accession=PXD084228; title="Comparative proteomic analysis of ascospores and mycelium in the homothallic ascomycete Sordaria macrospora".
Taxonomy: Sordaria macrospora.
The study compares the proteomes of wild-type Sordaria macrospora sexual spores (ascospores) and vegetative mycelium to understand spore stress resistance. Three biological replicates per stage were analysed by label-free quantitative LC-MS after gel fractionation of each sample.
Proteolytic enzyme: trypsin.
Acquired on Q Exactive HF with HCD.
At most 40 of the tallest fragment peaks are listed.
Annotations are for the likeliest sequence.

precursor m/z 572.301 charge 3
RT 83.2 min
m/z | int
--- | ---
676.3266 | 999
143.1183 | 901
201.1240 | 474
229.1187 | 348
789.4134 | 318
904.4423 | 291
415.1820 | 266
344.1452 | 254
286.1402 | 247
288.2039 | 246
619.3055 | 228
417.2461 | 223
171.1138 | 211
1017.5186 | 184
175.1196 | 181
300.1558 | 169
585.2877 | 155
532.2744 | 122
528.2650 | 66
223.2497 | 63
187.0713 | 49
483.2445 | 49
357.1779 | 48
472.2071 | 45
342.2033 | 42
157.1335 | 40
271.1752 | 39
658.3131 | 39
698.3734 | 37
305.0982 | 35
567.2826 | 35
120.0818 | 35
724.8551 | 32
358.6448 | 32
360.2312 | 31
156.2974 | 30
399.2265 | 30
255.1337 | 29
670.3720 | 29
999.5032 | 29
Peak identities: y1+ at 175.12, y2+ at 288.20, y3+ at 417.25, y4+ at 532.27, y5+ at 619.31, y6+ at 676.33, y7+ at 789.41, y8+ at 904.44, y9+ at 1017.52, b2+ at 171.11, b3+ at 286.14, b4+ at 399.23, b6+ at 585.29, b7+ at 698.37, y2-NH3+ at 271.18, y6-H2O+ at 658.31, y9-H2O+ at 999.50, b6-H2O+ at 567.28, a2+ at 143.12, internal-DA at 187.07, internal-ID-CO at 201.12, internal-ID at 229.12, internal-LDA at 300.16, internal-IDL at 342.20, internal-DLD at 344.15, internal-DLDA at 415.18
Peptide call: GIDLDALLDLGSDELR
Est. probability: 0.99
Runners-up: none close
Mods: none; Monoisotopic mass: 1713.8785 Da; Bond coverage: 13 of 15; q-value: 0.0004; Protein match: 40S ribosomal protein S15 (SMACR_00248, A0A8S9A7A4); Neutral mass: 1713.881 Da